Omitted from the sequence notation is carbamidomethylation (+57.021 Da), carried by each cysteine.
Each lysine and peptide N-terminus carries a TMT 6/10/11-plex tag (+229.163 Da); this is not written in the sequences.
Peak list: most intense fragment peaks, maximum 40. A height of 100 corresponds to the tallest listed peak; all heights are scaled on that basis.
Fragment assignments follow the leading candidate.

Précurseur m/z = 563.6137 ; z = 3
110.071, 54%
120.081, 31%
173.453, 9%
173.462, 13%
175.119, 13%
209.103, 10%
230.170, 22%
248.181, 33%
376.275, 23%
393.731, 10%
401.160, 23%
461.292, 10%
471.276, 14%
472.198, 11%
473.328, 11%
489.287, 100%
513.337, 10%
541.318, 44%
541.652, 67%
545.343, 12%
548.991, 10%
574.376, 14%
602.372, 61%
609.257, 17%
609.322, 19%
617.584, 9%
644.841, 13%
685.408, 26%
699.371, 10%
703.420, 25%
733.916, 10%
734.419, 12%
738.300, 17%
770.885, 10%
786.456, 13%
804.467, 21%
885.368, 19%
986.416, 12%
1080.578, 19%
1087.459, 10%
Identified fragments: 110.071 H immonium | 120.081 F immonium | 209.103 int. HA | 230.170 cleaved tag | 401.160 y3 | 461.292 a3 | 471.276 b3-H2O | 472.198 y4 | 489.287 b3 | 574.376 a4 | 602.372 b4 | 609.257 y5 | 609.322 b9^2 | 644.841 b10^2 | 685.408 b5-H2O | 703.420 b5 | 738.300 y6 | 786.456 b6-H2O | 804.467 b6 | 885.368 y7 | 986.416 y8 | 1080.578 b8 | 1087.459 y9
Potential peptides:
1. TGTITTFEHAHNM (confident, 99%)
Modified residues: only the fixed ones
Calculated mass: 1687.8191 Da
Precursor error: +0.1 ppm
Matched intensity: 65%
Bond coverage: 8 of 12
Protein match: Elongation factor 2 (EEF2, P13639)
Organism: Homo sapiens
Peptide ends: one end was not made by the enzyme
Order taken from the database: T1-T3, H11-M13

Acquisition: Taxon: Homo sapiens. Experimental condition: material: sperm from semen; clinical group: normal. The protease used was trypsin. Instrument = Orbitrap Fusion; fragmentation = HCD.